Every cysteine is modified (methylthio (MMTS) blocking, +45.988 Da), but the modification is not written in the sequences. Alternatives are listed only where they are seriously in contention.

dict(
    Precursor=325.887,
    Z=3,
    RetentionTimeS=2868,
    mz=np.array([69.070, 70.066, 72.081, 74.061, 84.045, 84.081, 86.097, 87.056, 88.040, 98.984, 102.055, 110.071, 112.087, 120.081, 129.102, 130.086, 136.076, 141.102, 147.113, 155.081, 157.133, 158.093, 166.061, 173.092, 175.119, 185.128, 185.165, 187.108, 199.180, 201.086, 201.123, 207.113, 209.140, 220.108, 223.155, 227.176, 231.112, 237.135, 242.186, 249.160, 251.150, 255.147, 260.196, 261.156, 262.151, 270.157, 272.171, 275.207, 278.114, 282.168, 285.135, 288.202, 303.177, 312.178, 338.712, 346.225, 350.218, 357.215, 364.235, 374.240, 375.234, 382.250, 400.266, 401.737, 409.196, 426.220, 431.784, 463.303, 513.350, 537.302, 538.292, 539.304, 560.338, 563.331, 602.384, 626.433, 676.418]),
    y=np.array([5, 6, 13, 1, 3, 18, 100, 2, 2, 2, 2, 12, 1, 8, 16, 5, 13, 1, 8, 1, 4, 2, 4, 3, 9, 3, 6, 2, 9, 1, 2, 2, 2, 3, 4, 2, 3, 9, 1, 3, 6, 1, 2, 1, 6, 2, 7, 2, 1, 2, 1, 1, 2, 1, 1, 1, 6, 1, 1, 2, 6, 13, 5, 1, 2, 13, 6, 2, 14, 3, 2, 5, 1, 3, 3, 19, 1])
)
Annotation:
- 175.119: y1
- 272.171: y2
- 400.266: y3
- 513.350: y4
- 626.433: y5
- 382.250: y6^2
- 431.784: y7^2
- 350.218: b3
- 463.303: b4
- 158.093: y1-NH3
- 255.147: y2-NH3
- 185.165: a2
- 199.180: int LL-CO
- 209.140: int VH-CO
- 223.155: int HL-CO
- 227.176: int LL
- 237.135: int VH
- 242.186: int LK
- 251.150: int HL
- 364.235: int HLL
- 70.066: immonium P
- 72.081: immonium V
- 84.081: immonium K-NH3
- 86.097: immonium L/I
- 110.071: immonium H
- 112.087: immonium R-NH3
Plausible peptides: {"IVHLLKPR": "99%"}
Mods: none; Chemical formula: C46H82N14O9; Theoretical neutral mass: 974.6389 Da; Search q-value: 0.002; Precursor neutral mass: 974.639 Da

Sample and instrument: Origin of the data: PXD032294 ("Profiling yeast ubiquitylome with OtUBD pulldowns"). The sample derives from Saccharomyces cerevisiae. The sample: material: whole cell lysate, affinity pulldown eluate; medium: YPD; time: mid-exponential phase. The peptides come from proteins digested with trypsin. Instrument used: Q Exactive.